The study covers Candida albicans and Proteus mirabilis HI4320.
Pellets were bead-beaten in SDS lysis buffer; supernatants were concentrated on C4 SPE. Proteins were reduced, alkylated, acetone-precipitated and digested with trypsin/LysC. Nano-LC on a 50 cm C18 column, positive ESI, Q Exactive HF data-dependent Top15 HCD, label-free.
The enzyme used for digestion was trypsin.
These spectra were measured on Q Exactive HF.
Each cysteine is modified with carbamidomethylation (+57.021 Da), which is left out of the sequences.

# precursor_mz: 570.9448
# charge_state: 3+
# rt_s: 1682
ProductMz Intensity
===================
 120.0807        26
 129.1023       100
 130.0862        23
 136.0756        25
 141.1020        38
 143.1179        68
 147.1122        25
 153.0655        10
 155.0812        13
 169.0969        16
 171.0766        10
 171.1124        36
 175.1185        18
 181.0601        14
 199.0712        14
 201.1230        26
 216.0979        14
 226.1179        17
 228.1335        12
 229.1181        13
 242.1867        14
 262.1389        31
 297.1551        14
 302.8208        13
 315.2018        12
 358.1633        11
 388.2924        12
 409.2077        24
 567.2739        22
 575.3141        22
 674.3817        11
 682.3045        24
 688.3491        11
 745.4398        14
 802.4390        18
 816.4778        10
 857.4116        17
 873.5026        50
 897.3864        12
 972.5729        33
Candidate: LKDLESQSQDGTFDK
Confidence: very strong, 99%
Precursor mass error: +1.0 ppm
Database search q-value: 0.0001
From protein: Small ribosomal subunit protein uS2 (rpsB, B4F2D3)
Residues: 114-128
Protein's organism: Proteus mirabilis
Observed mass: 1709.813 Da
Order taken from the database: L1-K2, D3-Q7, S8-Q9, G11-T12
Marked peaks: 147.11 = y1; 262.14 = y2; 409.21 = y3; 567.27 = y5; 682.30 = y6; 897.39 = y8; 242.19 = b2; 129.10 = y1-H2O; 130.09 = y1-NH3; 120.08 = immonium F
Probably mixed in: AVVGAVEELKK [z=2] - 171.11 = b2; 388.29 = y3; 745.44 = y6; 816.48 = y7; 873.50 = y8; 972.57 = y9